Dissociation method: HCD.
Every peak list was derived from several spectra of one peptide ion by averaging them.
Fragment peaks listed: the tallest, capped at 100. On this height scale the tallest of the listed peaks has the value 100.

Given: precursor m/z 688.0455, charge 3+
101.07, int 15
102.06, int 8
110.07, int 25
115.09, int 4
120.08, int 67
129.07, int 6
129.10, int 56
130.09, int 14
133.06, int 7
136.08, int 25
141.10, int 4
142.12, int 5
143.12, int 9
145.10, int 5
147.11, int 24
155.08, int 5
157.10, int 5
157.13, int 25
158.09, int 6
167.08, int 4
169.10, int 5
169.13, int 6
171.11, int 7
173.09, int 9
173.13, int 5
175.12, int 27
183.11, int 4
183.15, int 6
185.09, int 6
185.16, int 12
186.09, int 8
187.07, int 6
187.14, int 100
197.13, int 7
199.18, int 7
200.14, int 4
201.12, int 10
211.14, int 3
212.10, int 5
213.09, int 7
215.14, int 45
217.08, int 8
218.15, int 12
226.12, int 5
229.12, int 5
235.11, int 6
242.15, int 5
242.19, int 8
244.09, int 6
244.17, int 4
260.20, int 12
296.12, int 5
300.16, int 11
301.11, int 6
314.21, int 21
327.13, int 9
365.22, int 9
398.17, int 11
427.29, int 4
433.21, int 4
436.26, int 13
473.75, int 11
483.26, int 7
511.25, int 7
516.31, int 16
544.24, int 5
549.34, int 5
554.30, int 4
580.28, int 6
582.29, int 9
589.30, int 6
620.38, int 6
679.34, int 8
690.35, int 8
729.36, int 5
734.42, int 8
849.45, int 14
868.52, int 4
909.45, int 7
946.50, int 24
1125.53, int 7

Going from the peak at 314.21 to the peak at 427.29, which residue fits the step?
Taking the difference yields 113.08, in agreement with leucine or isoleucine (L/I), residue mass 113.08.

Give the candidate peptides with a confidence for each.
TIVIKPSEFTPN[Deamidated]NAIAFAK
Estimated confidence: strong, 90%
Competing matches: TIVIKPSEFTPNN[Deamidated]AIAFAK (very weak, 5%)
Localization is not certain.

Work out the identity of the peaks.
147.11  y1+
218.15  y2+
365.22  y3+
183.11  y3++
436.26  y4+
549.34  y5+
620.38  y6+
734.42  y7+
849.45  y8+
946.50  y9+
473.75  y9++
215.14  b2+
314.21  b3+
427.29  b4+
868.52  b8+
129.10  y1-H2O+
130.09  y1-NH3+
200.14  y2-H2O+
201.12  y2-NH3+
589.30  y11-NH3++
197.13  b2-H2O+
187.14  a2+
157.10  internal PS-CO
158.09  internal NA-CO
167.08  internal PS-H2O
185.09  internal PS
186.09  internal NA
213.09  internal PN[Deamidated]
217.08  internal SE
242.19  internal IK
301.11  internal N[Deamidated]NA
327.13  internal PN[Deamidated]N
398.17  internal PN[Deamidated]NA
511.25  internal PN[Deamidated]NAI
582.29  internal PN[Deamidated]NAIA
102.06  immonium E
120.08  immonium F